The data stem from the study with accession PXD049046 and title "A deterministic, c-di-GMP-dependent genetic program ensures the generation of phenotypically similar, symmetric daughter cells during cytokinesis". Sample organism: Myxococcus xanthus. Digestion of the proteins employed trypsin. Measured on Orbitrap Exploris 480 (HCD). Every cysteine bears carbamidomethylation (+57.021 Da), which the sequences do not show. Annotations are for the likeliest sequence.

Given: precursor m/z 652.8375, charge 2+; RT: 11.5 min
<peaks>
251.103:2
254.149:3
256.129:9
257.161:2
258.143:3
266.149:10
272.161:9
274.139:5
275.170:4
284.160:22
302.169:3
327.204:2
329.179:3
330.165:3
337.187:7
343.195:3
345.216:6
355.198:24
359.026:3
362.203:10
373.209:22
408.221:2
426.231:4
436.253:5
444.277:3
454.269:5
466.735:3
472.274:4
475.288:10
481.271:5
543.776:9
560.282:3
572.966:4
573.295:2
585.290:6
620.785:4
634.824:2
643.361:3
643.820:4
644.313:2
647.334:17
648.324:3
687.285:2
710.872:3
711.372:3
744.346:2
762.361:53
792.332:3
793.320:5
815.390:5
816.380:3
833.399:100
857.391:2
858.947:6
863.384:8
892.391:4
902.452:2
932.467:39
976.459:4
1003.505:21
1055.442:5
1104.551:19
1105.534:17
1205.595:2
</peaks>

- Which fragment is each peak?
  275.170 -> y2 +QK | 362.203 -> y3 +S | 475.288 -> y4 +L | 647.334 -> y6 +GD | 762.361 -> y7 +N[Deamidated] | 833.399 -> y8 +A | 932.467 -> y9 +V | 466.735 -> y9^2 | 1003.505 -> y10 +A | 1104.551 -> y11 +T | 1205.595 -> y12 +T | 302.169 -> b3 +VTT | 373.209 -> b4 +A | 472.274 -> b5 +V | 257.161 -> y2-H2O | 258.143 -> y2-NH3 | 744.346 -> y7-H2O | 815.390 -> y8-H2O | 816.380 -> y8-NH3 | 543.776 -> y11-H2O^2 | 284.160 -> b3-H2O | 355.198 -> b4-H2O | 454.269 -> b5-H2O | 444.277 -> a5 | 254.149 -> int(TAV-H2O) | 256.129 -> int(TTA-H2O) | 272.161 -> int(TAV) | 274.139 -> int(TTA) | 329.179 -> int(LSQ) | 343.195 -> int(TAVA)

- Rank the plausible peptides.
  VTTAVAN[Deamidated]GDLSQK
Assignment confidence: very strong, 99%

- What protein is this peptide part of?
  histidine kinase (HNV28_12560, A0A7Y4IHB7), residues 1027 to 1039; the same sequence is also encoded elsewhere (other genes: 1).

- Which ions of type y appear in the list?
  y2, y3, y4, y6, y7, y8, y9, y10, y11 and y12.